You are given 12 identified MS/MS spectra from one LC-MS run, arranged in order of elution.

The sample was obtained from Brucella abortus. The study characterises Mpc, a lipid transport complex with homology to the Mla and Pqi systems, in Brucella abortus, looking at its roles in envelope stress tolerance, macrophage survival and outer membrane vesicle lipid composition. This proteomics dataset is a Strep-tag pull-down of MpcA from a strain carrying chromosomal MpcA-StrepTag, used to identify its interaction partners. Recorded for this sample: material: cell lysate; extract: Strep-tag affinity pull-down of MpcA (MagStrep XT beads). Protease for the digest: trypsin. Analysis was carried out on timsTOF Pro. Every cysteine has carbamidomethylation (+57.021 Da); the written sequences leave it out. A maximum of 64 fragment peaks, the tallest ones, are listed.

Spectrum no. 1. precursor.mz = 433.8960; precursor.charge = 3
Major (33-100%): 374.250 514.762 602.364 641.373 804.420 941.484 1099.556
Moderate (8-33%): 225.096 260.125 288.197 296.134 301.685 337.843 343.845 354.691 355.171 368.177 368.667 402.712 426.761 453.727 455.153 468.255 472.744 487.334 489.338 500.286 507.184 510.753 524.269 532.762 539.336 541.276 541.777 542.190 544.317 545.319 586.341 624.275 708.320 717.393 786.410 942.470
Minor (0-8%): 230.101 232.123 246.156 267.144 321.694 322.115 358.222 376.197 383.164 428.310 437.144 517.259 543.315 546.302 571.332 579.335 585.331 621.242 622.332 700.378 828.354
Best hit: SLASHSDDLKAR
Match probability: 99%
Modifications: none; Chemical formula: C53H90N18O20; Precursor mass error: +6.4 ppm; From protein: DUF883 domain-containing protein (BruAb1_1188, Q57CV8); Location: 30-41; Taxon: Brucella abortus
Peak labels: y2 = 246.16; internal-ASH = 296.13; y5^2+ = 301.69; y3 = 374.25; y7^2+ = 402.71; internal-HSDD = 455.15; y4 = 487.33; y9^2+ = 514.76; y10-H2O^2+ = 541.28; y10-H2O^2+ iso1 = 541.78; y5-NH3 = 585.33; y5 = 602.36; y6 = 717.39; y7-H2O = 786.41; y7 = 804.42; y8 = 941.48; y10 = 1099.56

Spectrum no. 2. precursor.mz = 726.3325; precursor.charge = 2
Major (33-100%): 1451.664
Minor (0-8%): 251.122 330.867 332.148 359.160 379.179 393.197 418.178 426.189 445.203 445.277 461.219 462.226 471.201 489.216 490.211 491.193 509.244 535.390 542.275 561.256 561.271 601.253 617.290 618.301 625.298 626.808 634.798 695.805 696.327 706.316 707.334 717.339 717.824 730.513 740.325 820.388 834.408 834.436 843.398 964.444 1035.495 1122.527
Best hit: AMQSAEKPTDSMR
Match probability: 99%
Modifications: none; Chemical formula: C57H98N18O22S2; Precursor mass error: -2.8 ppm; From protein: Sugar transporter (BruAb2_0291, Q579F9); Location: 106-118; Taxon: Brucella abortus
Peak labels: y3 = 393.20; b4 = 418.18; a5 = 461.22; b5-H2O = 471.20; b5 = 489.22; y4-H2O = 490.21; y4-NH3 = 491.19; y9-NH3^2+ = 509.24; y10^2+ = 561.27; y11^2+ = 625.30; y6 = 706.32; precursor-H2O^2+ = 717.34; precursor-NH3^2+ = 717.82; y7 = 834.41; b8 = 843.40; precursor = 1451.66

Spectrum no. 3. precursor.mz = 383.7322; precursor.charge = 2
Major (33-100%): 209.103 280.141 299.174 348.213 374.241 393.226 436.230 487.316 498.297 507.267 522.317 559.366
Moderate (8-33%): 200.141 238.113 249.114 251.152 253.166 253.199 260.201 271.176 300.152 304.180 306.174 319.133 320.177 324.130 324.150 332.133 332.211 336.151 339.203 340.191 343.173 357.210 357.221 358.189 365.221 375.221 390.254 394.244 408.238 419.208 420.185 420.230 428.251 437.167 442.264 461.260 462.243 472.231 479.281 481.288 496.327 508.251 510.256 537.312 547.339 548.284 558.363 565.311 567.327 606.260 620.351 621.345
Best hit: AHALNLK
Match probability: 99%
Modifications: none; Chemical formula: C34H59N11O9; Precursor mass error: +0.2 ppm; From protein: Ketol-acid reductoisomerase (NADP(+)) (ilvC, Q57CC7); Location: 30-36; Taxon: Brucella abortus
Peak labels: b2 = 209.10; y2 = 260.20; y5-NH3^2+ = 271.18; b3 = 280.14; internal-ALN = 299.17; y6^2+ = 348.21; y3-NH3 = 357.21; y3 = 374.24; precursor-NH3^2+ = 375.22; b4 = 393.23; internal-HALN = 436.23; y4 = 487.32; b5 = 507.27; y5 = 558.36; b6 = 620.35

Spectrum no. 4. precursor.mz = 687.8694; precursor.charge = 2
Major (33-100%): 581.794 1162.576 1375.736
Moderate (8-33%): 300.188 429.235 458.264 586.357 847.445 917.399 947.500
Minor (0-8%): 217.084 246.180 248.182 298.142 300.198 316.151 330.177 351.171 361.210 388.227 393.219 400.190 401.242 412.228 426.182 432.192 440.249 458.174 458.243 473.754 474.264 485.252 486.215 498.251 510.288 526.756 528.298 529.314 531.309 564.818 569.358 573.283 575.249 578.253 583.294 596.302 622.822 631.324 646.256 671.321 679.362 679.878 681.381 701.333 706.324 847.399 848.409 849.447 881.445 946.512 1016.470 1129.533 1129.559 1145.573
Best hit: LVSEVCTKPDVK
Match probability: 99%
Modifications: only the fixed ones; Chemical formula: C59H103N15O20S; Precursor mass error: +1.3 ppm; From protein: Polysaccharide deacetylase (BruAb1_0399, Q57EY8); Location: 298-309; Taxon: Brucella abortus
Peak labels: internal-SE = 217.08; y2 = 246.18; internal-VSE-H2O = 298.14; b3 = 300.19; internal-VSE = 316.15; y3 = 361.21; a4 = 401.24; b4 = 429.24; y4-H2O = 440.25; y4 = 458.26; y8^2+ = 473.75; b5-H2O = 510.29; b5 = 528.30; y10-NH3^2+ = 573.28; y10^2+ = 581.79; y5 = 586.36; y11-NH3^2+ = 622.82; y11^2+ = 631.32; precursor-NH3^2+ = 679.36; y7 = 847.45; y8 = 946.51; b10 = 1129.56; y10-NH3 = 1145.57; y10 = 1162.58

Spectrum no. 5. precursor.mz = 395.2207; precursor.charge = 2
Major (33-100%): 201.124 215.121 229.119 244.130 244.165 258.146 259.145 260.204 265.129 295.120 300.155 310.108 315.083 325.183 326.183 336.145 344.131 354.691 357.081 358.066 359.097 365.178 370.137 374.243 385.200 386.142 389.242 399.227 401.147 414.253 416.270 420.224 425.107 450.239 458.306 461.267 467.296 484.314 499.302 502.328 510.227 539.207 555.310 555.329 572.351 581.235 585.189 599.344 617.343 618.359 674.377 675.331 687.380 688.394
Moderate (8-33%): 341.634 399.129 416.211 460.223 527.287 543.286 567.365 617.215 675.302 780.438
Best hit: TADLLEK
Match probability: 90%
Modifications: none; Chemical formula: C34H60N8O13; Precursor mass error: -1.4 ppm; From protein: ABC transporter, ATP-binding protein (BruAb1_1738, Q57BC8); Location: 575-581; Taxon: Brucella abortus
Peak labels: y2-H2O = 258.15; y3 = 389.24; y4-H2O = 484.31; y4 = 502.33; y5-H2O = 599.34; y5 = 617.34; y6 = 688.39

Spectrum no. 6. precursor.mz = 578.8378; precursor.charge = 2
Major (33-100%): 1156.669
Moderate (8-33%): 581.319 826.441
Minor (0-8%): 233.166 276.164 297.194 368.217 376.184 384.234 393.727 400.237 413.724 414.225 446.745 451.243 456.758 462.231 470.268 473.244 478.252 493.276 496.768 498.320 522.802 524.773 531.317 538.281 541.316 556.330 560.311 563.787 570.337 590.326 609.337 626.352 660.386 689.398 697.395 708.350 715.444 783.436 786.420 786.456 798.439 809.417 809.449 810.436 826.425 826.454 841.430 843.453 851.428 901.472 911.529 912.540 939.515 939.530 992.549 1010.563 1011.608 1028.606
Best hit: LNRLEAELAK
Match probability: 99%
Modifications: none; Chemical formula: C50H89N15O16; Precursor mass error: -0.1 ppm; From protein: ATP synthase protein I (BruAb1_0406, Q57EY1); Location: 30-39; Taxon: Brucella abortus
Peak labels: b3 = 384.23; b7^2+ = 413.72; y8-NH3^2+ = 456.76; b8^2+ = 470.27; y5 = 531.32; b5-NH3 = 609.34; b5 = 626.35; b6 = 697.40; b7-NH3 = 809.42; b7 = 826.44; y8-H2O = 911.53; b8 = 939.53; b9-H2O = 992.55; b9 = 1010.56; precursor = 1156.67

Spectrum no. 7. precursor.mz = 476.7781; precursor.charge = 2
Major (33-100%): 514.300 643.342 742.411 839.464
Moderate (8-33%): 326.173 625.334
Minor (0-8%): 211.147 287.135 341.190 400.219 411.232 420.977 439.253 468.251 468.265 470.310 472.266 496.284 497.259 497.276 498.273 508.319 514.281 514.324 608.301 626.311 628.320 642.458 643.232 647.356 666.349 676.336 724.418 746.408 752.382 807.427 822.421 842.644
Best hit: IPVEPIER
Match probability: 99%
Modifications: none; Chemical formula: C43H73N11O13; Precursor mass error: +2.8 ppm; From protein: FucU, fucose operon fucU protein (fucU, Q57CG6); Location: 99-106; Taxon: Brucella abortus
Peak labels: b2 = 211.15; y2-NH3 = 287.14; internal-PVE = 326.17; y3-NH3 = 400.22; y7-H2O^2+ = 411.23; b4 = 439.25; precursor-NH3^2+ = 468.27; y4-H2O = 496.28; y4-NH3 = 497.28; y4 = 514.30; y5-H2O = 625.33; y5-NH3 = 626.31; y5 = 643.34; y6 = 742.41; y7 = 839.46

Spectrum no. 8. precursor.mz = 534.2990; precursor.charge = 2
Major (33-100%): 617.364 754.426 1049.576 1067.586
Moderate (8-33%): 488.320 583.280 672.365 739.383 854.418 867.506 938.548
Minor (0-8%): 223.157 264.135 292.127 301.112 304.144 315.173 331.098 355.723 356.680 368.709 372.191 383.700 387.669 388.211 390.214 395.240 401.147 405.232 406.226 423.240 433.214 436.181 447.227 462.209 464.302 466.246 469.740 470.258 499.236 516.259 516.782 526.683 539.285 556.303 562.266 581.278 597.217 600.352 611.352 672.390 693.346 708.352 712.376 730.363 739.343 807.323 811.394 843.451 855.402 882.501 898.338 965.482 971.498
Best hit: EALHELLSR
Match probability: 99%
Modifications: none; Chemical formula: C46H78N14O15; Precursor mass error: +5.9 ppm; From protein: Dihydroorotate dehydrogenase (quinone) (pyrD, Q57F47); Location: 186-194; Taxon: Brucella abortus
Peak labels: y6-H2O^2+ = 368.71; b4-H2O = 433.21; y4 = 488.32; b5-H2O = 562.27; y5 = 617.36; b6 = 693.35; y6 = 754.43; y7 = 867.51; y8 = 938.55; precursor = 1067.59

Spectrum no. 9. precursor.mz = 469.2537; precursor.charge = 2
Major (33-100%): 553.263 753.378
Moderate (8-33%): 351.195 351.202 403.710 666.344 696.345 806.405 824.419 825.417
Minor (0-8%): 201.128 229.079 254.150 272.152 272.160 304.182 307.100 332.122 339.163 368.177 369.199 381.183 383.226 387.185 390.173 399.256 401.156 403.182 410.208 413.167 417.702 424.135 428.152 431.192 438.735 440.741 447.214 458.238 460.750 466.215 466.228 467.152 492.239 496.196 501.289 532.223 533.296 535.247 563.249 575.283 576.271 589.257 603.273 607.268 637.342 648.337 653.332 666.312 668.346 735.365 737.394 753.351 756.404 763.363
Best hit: LASLSDFGK
Match probability: 99%
Modifications: none; Chemical formula: C42H68N10O14; Precursor mass error: +1.3 ppm; From protein: ABC transporter, periplasmic substrate-binding protein, hypothetical (BruAb1_0220, Q57FF5); Location: 143-151; Taxon: Brucella abortus
Peak labels: b3-H2O = 254.15; b3 = 272.16; y3 = 351.20; internal-SLSD = 403.18; y8-H2O^2+ = 403.71; y4 = 466.23; y5-H2O = 535.25; y5 = 553.26; y6-H2O = 648.34; y6 = 666.34; y7-H2O = 735.37; y7 = 753.38; y8-H2O = 806.41; y8 = 824.42; y8 iso1 = 825.42

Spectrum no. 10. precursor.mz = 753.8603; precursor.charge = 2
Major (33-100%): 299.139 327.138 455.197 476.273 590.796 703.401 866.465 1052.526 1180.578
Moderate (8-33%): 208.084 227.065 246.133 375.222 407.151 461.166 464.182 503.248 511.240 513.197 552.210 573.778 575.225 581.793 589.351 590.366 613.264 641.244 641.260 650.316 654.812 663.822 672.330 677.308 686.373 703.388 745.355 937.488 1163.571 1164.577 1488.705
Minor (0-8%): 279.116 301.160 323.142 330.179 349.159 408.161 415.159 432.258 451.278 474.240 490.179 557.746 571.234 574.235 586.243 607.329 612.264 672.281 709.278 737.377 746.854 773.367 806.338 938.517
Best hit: YYQDAYNITIDK
Match probability: 99%
Modifications: none; Chemical formula: C69H99N15O23; Precursor mass error: +1.5 ppm; From protein: Leu/Ile/Val-binding protein homolog 5 (BruAb2_1129, Q576D4); Location: 51-62; Taxon: Brucella abortus
Peak labels: a2 = 299.14; b2 = 327.14; y3 = 375.22; b3 = 455.20; internal-DAYN = 464.18; y4 = 476.27; b4-H2O = 552.21; y10-H2O^2+ = 581.79; y5 = 589.35; y10^2+ = 590.80; a5 = 613.26; b5 = 641.26; y11-NH3^2+ = 663.82; y11^2+ = 672.33; y6-NH3 = 686.37; y6 = 703.40; precursor-NH3^2+ = 745.36; y7 = 866.47; y8 = 937.49; y9 = 1052.53; y10-NH3 = 1163.57; y10-NH3 iso1 = 1164.58; y10 = 1180.58

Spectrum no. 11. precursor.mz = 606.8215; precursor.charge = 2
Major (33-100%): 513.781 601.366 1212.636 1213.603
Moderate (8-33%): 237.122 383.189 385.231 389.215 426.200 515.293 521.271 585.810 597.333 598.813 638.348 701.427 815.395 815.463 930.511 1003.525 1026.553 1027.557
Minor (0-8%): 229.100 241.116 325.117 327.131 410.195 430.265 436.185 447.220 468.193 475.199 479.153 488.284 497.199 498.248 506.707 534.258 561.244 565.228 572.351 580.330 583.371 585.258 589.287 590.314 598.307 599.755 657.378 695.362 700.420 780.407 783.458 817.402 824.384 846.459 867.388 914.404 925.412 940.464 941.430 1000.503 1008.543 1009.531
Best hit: WPNDVLVNGAK
Match probability: 99%
Modifications: none; Chemical formula: C55H85N15O16; Precursor mass error: -1.2 ppm; From protein: biotin--[biotin carboxyl-carrier protein] ligase (BruAb1_0830, Q57DT7); Location: 115-125; Taxon: Brucella abortus
Peak labels: internal-PND = 327.13; y4 = 389.22; internal-PNDV = 426.20; y5 = 488.28; y10^2+ = 513.78; precursor-NH3^2+ = 598.31; y6 = 601.37; internal-PNDVLV = 638.35; y8 = 815.46; y10-H2O = 1008.54; y10-NH3 = 1009.53; y10 = 1026.55; y10 iso1 = 1027.56; precursor = 1212.64

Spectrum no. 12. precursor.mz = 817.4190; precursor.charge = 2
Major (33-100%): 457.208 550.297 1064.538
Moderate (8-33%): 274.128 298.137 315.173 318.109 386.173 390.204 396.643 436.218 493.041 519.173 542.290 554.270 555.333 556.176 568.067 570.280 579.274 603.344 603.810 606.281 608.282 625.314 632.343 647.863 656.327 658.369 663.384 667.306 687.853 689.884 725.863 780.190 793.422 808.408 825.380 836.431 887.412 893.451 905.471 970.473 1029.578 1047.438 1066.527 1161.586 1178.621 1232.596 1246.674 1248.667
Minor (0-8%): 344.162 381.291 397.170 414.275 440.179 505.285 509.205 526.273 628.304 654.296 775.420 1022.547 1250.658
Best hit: NAAEALNGTELFIDR
Match probability: 90%
Modifications: none; Chemical formula: C70H112N20O25; Precursor mass error: +7.8 ppm; From protein: Ribosome maturation factor RimM (rimM, Q57AY3); Location: 72-86; Taxon: Brucella abortus
Peak labels: b4 = 386.17; internal-ELF = 390.20; b5-NH3 = 440.18; b5 = 457.21; y4 = 550.30; b6 = 570.28; y5 = 663.38; b7-NH3 = 667.31; precursor-H2O^2+ = 808.41; b9-NH3 = 825.38; y9 = 1064.54; b11-H2O = 1066.53; y11 = 1248.67